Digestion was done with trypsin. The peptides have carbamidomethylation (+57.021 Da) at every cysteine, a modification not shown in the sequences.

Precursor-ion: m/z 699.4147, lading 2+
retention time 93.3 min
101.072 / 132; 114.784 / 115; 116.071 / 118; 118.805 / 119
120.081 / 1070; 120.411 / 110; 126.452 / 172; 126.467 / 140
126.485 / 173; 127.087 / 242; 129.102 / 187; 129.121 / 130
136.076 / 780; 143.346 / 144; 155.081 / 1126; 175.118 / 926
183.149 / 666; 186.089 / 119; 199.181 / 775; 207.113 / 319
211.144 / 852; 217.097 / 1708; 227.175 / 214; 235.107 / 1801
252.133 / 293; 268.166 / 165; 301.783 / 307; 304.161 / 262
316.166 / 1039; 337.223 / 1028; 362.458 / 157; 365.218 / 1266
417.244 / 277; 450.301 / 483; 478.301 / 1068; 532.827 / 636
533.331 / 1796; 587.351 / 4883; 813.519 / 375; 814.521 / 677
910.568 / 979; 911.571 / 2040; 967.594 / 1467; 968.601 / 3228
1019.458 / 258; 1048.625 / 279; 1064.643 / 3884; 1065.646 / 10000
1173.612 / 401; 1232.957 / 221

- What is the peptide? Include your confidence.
  FSVPGPLLGILER
Estimated probability: 99%
Lower-ranked matches: -

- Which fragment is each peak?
  * 175.118 = y(1) +R
* 304.161 = y(2) +E
* 417.244 = y(3) +L
* 587.351 = y(5) +GI
* 813.519 = y(7) +LL
* 910.568 = y(8) +P
* 967.594 = y(9) +G
* 1064.643 = y(10) +P
* 532.827 = y(10)^2
* 235.107 = b(2) +FS
* 217.097 = b(2)-18
* 316.166 = b(3)-18
* 207.113 = a(2)
* 252.133 = PGP internal
* 268.166 = GPL internal
* 365.218 = PGPL internal
* 478.301 = PGPLL internal
* 120.081 = immonium F

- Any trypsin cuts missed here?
  None were missed.

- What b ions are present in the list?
  b2.